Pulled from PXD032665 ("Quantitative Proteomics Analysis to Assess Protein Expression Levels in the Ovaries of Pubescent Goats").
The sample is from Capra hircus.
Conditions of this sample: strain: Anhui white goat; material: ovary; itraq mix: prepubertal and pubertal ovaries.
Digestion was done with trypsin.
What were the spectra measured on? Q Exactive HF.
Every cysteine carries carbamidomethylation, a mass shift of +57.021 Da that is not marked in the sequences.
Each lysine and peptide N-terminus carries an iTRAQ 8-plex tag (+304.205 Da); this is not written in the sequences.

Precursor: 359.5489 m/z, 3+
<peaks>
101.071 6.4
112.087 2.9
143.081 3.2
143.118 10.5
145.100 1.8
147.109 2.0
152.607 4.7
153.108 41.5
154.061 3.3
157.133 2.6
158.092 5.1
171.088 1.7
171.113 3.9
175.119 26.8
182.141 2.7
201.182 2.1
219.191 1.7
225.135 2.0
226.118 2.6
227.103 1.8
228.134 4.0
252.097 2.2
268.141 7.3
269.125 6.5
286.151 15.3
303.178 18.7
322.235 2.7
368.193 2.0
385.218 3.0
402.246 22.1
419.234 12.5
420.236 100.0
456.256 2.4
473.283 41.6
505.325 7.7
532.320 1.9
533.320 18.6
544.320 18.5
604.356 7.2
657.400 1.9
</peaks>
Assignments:
ion	m/z
y(1) +R	175.119
y(2) +Q	303.178
y(3) +V	402.246
y(4) +A	473.283
y(5) +A	544.320
y(6) +L	657.400
b(1) +D	420.236
b(2) +L	533.320
b(3) +A	604.356
y(1)-NH3	158.092
y(2)-NH3	286.151
y(3)-NH3	385.218
y(4)-NH3	456.256
a(2)	505.325
AA internal	143.081
AV-CO internal	143.118
AV internal	171.113
VQ internal	228.134
imm(Q)	101.071
imm(R-NH3)	112.087
Peptide: DLAAVQR - near certain
Modified residues: only the fixed ones
Formula: C39[13C]7H81N14[15N]O14
Calculated mass: 1075.6293 Da
Cleavages seen: 6 of 6
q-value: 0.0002
Observed mass: 1075.625 Da